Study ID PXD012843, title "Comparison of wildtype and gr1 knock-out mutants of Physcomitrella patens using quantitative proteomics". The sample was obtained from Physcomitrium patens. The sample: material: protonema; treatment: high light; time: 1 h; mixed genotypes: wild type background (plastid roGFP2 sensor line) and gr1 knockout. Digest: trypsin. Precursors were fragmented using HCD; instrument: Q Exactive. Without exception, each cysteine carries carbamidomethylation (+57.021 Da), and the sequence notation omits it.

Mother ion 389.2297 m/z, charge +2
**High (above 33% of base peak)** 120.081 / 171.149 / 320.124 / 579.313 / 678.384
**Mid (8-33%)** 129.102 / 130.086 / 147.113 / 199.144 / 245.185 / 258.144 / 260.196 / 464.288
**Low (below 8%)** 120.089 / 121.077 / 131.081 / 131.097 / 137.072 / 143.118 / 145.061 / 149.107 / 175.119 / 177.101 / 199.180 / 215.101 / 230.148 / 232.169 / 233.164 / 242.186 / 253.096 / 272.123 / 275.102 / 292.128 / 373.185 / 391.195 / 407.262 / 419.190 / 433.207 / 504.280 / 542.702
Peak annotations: [(147.11, "y(1)"), (260.20, "y(2)"), (407.26, "y(3)"), (464.29, "y(4)"), (579.31, "y(5)"), (678.38, "y(6)"), (199.14, "b(2)"), (129.10, "y(1)-H2O"), (130.09, "y(1)-NH3"), (242.19, "y(2)-H2O"), (171.15, "a(2)"), (215.10, "internal VD"), (272.12, "internal VDG"), (320.12, "internal DGF"), (419.19, "internal VDGF"), (433.21, "internal DGFI"), (120.08, "immonium F")]
Best match: VVDGFIK - very high, 99%
PTMs: none; Elemental formula: C37H60N8O10; Theoretical neutral mass: 776.4432 Da; Precursor error: +2.1 ppm; Intensity explained: 81%; Bond coverage: 6 of 6; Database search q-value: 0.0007; Stretches of unproven order: none